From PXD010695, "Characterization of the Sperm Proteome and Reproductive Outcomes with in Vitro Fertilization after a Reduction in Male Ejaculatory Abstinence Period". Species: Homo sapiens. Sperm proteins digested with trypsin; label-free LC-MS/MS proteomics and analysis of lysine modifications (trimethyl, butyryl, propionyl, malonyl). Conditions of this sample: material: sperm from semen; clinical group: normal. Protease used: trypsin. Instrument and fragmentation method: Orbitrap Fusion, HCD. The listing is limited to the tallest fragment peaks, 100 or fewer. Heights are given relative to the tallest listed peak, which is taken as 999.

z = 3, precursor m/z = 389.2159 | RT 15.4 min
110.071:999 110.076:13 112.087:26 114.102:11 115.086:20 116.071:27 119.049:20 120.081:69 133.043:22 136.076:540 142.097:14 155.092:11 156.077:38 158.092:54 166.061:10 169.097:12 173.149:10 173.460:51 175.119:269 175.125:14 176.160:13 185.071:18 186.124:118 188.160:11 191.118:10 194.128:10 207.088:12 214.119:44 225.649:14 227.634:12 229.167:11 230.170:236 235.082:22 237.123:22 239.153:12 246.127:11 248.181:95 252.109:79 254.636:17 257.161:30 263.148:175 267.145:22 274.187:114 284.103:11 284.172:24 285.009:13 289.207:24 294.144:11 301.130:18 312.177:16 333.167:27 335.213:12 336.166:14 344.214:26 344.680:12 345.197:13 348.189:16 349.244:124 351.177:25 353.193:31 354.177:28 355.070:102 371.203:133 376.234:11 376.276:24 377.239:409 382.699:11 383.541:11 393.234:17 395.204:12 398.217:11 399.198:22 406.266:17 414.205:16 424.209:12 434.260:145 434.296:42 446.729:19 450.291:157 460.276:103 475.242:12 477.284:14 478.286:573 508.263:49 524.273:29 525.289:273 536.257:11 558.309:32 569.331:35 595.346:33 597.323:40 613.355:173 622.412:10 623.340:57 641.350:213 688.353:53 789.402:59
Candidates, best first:
#1 (tmt)-FTYHNVR, 98%
Mods: a TMT 6/10/11-plex tag on the N-terminus; Backbone bonds with an ion: 5 of 6; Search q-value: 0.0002; Taxon: Homo sapiens; Precursor neutral mass: 1164.626 Da
Fragment matches:
175.119	y1
274.187	y2
525.289	y4
263.148	y4²⁺
688.353	y5
344.680	y5²⁺
789.402	y6
395.204	y6²⁺
377.239	b1
478.286	b2
641.350	b3
446.729	b5²⁺
158.092	y1-NH3
257.161	y2-NH3
371.203	y3-NH3
508.263	y4-NH3
254.636	y4-NH3²⁺
336.166	y5-NH3²⁺
460.276	b2-H2O
623.340	b3-H2O
349.244	a1
450.291	a2
613.355	a3
383.541	parent-NH3³⁺
186.124	int. NV-CO
214.119	int. NV
252.109	int. HN
301.130	int. YH
351.177	int. HNV
110.071	immonium H
112.087	immonium R-NH3
120.081	immonium F
136.076	immonium Y
230.170	intact tag